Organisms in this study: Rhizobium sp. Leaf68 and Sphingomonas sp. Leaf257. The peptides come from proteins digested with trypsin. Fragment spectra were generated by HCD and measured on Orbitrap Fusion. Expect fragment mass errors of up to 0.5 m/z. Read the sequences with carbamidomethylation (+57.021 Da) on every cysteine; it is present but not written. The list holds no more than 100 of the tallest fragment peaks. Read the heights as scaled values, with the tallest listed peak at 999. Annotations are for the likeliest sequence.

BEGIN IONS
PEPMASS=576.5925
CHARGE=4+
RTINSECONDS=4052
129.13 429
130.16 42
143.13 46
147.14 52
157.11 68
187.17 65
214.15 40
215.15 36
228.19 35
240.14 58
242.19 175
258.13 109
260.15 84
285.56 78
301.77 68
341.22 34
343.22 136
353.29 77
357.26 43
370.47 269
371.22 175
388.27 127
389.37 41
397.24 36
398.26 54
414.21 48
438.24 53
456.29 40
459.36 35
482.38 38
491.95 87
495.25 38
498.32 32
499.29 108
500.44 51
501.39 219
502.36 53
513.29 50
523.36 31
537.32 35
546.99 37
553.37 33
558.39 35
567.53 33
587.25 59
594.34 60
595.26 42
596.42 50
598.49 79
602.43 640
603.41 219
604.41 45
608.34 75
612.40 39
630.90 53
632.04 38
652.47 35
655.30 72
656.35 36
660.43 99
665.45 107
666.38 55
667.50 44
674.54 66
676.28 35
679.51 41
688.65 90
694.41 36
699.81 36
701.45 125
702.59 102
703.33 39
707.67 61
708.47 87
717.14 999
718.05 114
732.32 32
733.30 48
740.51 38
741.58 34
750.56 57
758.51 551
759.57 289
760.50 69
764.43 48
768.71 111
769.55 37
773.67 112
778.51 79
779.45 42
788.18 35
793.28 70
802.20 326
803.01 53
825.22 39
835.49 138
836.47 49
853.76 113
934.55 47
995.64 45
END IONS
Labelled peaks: 147.14 y1, 260.15 y2, 388.27 y3, 501.39 y4, 602.43 y5, 701.45 y6, 758.51 y7, 768.71 y15(2+), 853.76 y17(2+), 242.19 b2, 499.29 b4, 995.64 b9, 630.90 b12(2+), 688.65 b13(2+), 717.14 b14(2+), 773.67 b15(2+), 802.20 b16(2+), 129.13 y1-H2O, 371.22 y3-NH3, 353.29 b3-NH3, 389.37 y3 isotope, 502.36 y4 isotope, 603.41 y5 isotope, 759.57 y7 isotope
Likeliest peptide: IKQEVGIARPPADGIGVTIQIK [99%]
PTMs: none | Chemical formula: C103H179N29O30 | Calculated mass: 2302.3373 Da | Bonds covered: 15 of 21 | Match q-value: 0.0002